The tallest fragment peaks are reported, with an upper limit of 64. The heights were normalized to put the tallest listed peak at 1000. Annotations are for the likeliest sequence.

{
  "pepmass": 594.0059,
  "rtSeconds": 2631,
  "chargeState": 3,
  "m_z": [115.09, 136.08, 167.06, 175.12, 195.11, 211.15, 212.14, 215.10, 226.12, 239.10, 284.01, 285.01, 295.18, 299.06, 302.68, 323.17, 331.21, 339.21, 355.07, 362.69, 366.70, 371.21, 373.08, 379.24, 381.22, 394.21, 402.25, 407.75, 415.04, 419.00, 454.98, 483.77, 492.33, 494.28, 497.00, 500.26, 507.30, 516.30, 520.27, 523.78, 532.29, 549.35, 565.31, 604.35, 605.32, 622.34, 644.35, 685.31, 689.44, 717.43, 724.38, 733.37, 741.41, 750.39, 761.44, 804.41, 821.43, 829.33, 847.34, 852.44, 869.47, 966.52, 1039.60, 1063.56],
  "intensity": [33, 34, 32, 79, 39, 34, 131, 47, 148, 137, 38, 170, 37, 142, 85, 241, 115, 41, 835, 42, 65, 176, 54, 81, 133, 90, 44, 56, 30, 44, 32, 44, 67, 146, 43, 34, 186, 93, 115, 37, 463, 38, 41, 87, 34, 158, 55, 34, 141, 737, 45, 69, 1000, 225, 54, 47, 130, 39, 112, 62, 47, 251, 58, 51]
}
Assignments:
741.41,y7
717.43,b8
532.29,y10++
966.52,y9
323.17,internal PPQ
507.30,b6
371.21,y7++
226.12,internal PQ
689.44,a8
516.30,y5
394.21,internal PGAPA
604.35,b7
379.24,internal PAPL
175.12,y1
852.44,y8-NH3
1039.60,b11
644.35,y6
1063.56,y10
869.47,y8
724.38,y7-NH3
402.25,y4
483.77,y9++
362.69,y7-NH3++
339.21,b4
195.11,internal PP
523.78,y10-NH3++
211.15,b2
Hits:
1) LPGAPAPLPPQPQNGLGR [0.98]
Theoretical neutral mass: 1778.9792 Da
Precursor mass error: +9.4 ppm
Protein: Protein AF-17 (MLLT6, P55198)
Organism: Homo sapiens
Neutral mass: 1778.996 Da
Stretches of unproven order: L1-P2, G3-A4, P5-A6, G15-G17

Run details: The sample analysed here came from Homo sapiens. Dissociation method: HCD.